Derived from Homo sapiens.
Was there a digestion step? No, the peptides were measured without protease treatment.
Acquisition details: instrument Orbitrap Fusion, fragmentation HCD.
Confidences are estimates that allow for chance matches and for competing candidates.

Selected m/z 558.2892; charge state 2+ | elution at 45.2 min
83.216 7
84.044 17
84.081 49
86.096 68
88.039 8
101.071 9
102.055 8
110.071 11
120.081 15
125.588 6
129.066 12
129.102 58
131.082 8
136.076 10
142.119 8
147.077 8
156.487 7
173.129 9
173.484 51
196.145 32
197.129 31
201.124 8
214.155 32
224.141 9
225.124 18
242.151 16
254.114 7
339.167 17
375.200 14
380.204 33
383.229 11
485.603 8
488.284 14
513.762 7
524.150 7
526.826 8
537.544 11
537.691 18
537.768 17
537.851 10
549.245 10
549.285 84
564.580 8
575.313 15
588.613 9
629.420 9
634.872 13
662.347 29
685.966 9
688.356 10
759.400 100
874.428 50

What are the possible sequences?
{"QIDPSSIERA": 0.99}

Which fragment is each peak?
imm(E-H2O) at 84.044, imm(L/I) at 86.096, imm(D) at 88.039, a(1) at 101.071, imm(E) at 102.055, int(SI-CO) at 173.129, int(SI) at 201.124, a(2) at 214.155, b(2)-H2O at 224.141, b(2)-NH3 at 225.124, b(2) at 242.151, b(3)-H2O at 339.167, y(3) at 375.200, y(7)^2 at 380.204, y(4) at 488.284, b(9)^2 at 513.762, p-H2O^2 at 549.285, y(5) at 575.313, y(6) at 662.347, y(7) at 759.400, y(8) at 874.428

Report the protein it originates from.
Histone acetyltransferase p300 (EP300, Q09472), residues 458 to 467.

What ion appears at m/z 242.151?
The ion at m/z 242.151 is b(2), corresponding to the first 2 residues (QI), charge 1+.

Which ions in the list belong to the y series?
y3, y4, y5, y6, y7 and y8.